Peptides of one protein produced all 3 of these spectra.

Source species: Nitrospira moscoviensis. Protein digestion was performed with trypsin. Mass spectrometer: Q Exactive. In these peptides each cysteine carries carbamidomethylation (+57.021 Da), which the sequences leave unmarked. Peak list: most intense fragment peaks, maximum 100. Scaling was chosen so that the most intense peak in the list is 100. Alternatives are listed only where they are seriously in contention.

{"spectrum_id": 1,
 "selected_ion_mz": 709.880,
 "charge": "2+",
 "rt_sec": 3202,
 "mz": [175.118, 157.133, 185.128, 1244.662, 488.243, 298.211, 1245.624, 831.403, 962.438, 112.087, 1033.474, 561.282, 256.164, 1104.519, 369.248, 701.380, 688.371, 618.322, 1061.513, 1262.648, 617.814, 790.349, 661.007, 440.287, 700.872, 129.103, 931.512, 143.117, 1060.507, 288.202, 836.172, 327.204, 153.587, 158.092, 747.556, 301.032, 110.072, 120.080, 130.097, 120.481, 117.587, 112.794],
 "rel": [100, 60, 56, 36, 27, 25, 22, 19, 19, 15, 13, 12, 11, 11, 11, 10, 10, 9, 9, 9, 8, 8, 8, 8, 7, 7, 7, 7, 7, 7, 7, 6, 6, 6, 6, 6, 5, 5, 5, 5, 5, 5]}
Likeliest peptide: AILAAMGFRPTDR
P(correct): 0.99
Peak identities: 112.087: imm. R-NH3, 120.080: imm. F, 157.133: a2, 158.092: y1-NH3, 175.118: y1, 185.128: b2, 256.164: int LAA, 298.211: b3, 369.248: b4, 440.287: b5, 488.243: y4, 561.282: y10²⁺, 617.814: y11²⁺, 700.872: prec-H2O²⁺, 831.403: y7-NH3, 931.512: b9, 962.438: y8-NH3, 1033.474: y9-NH3, 1104.519: y10-NH3

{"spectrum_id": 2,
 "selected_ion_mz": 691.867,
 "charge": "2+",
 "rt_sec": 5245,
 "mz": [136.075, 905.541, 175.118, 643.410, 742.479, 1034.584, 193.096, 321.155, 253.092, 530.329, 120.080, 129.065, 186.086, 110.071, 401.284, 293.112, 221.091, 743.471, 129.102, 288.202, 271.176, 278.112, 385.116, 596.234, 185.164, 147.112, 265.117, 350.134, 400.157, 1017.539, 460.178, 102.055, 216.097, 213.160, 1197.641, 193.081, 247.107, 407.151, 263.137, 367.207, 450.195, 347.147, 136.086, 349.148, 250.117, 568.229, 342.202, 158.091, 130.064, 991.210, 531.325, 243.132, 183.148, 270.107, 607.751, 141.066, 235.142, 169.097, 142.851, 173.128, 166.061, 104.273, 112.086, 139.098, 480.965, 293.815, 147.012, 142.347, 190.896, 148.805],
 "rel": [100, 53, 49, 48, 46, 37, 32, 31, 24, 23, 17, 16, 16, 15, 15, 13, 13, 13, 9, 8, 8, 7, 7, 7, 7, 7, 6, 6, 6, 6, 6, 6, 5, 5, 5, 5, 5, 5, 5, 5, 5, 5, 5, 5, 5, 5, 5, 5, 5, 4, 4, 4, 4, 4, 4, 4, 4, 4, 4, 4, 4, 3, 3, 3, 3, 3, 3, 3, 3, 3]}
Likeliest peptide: AGGYEYVIEILR
P(correct): 0.99
Peak identities: 102.055: imm. E, 112.086: imm. R-NH3, 129.065: b2, 136.075: imm. Y, 158.091: a3, 175.118: y1, 185.164: int VI-CO, 186.086: b3, 193.096: int GY-CO, 213.160: int VI, 221.091: int GY, 235.142: int YV-CO, 243.132: int IE, 263.137: int YV, 265.117: int YE-CO, 271.176: y2-NH3, 278.112: int GGY, 288.202: y2, 293.112: int YE, 321.155: a4, 342.202: int VIE, 349.148: b4, 350.134: int GYE, 401.284: y3, 407.151: int GGYE, 460.178: b5-H2O, 530.329: y4, 643.410: y5, 742.479: y6, 905.541: y7, 1034.584: y8, 1197.641: y9

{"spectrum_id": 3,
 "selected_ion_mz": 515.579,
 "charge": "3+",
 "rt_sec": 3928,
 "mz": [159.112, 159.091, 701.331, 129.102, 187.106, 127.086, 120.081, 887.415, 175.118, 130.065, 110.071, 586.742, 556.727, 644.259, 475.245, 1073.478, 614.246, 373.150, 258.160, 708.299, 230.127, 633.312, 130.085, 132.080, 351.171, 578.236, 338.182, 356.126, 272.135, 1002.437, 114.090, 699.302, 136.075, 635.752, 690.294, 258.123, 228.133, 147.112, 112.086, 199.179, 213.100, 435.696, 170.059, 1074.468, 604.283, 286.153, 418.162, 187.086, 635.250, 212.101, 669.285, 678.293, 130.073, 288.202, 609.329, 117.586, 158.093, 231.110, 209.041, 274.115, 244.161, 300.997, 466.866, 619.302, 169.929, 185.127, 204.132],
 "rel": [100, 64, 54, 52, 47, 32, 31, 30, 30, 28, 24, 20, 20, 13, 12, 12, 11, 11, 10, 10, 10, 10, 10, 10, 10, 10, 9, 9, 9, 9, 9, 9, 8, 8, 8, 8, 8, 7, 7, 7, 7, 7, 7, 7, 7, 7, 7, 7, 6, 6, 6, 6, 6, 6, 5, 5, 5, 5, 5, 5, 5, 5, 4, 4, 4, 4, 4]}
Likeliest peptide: SVVWADWPEHYR
P(correct): 0.99
Peak identities: 110.071: imm. H, 112.086: imm. R-NH3, 136.075: imm. Y, 158.093: y1-NH3, 159.091: imm. W, 159.112: a2, 175.118: y1, 187.106: b2, 230.127: int WA-CO, 258.123: int WA, 258.160: int VW-CO, 286.153: int VW, 338.182: y2, 351.171: y5²⁺, 373.150: int WAD, 435.696: y6-NH3²⁺, 475.245: y3, 604.283: y4, 701.331: y5, 887.415: y6, 1002.437: y7, 1073.478: y8

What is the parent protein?
4-alpha-glucanotransferase (malQ, A0A0K2G9G5).

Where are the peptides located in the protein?
AILAAMGFRPTDR (40-52), SVVWADWPEHYR (370-381), AGGYEYVIEILR (483-494).

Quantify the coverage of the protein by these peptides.
Covered: 37 of 749 residues = 5%.